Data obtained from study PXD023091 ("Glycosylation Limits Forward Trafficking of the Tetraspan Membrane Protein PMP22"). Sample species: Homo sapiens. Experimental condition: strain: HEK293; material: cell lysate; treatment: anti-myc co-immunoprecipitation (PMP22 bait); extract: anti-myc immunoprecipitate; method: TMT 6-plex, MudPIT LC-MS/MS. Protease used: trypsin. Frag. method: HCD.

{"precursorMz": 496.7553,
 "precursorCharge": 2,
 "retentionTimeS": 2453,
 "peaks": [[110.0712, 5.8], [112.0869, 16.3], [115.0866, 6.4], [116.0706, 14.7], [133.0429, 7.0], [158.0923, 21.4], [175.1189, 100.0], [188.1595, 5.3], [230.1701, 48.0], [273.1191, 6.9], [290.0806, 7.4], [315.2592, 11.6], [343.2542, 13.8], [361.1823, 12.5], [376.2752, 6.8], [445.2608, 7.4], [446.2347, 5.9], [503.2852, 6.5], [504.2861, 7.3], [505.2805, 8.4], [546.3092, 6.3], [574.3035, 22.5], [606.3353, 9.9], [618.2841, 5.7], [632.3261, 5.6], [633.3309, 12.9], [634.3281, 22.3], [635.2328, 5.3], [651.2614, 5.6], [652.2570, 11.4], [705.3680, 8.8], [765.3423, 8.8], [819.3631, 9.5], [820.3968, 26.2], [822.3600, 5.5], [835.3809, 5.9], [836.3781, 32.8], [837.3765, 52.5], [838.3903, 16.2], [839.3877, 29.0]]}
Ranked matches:
* [+229.1629]-AMAEGER: 0.85
* anything else: 0.15
Chemical formula: C37[13C]4H70N11[15N]O14S
Calculated monoisotopic mass: 991.4960 Da
Bond coverage: 3 of 6
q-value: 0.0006
Source protein: Serine/threonine-protein phosphatase 5 (PPP5C, P53041)
Organism: Homo sapiens
Observed mass: 991.496 Da
Order not shown by the fragments: A1-A3, G5-E6
What each peak is:
  175.1189 y(1)
  230.1701 cleaved tag
  158.0923 y(1)-17
  112.0869 immonium R-17
  361.1823 y(3)
  503.2852 b(3)
  632.3261 b(4)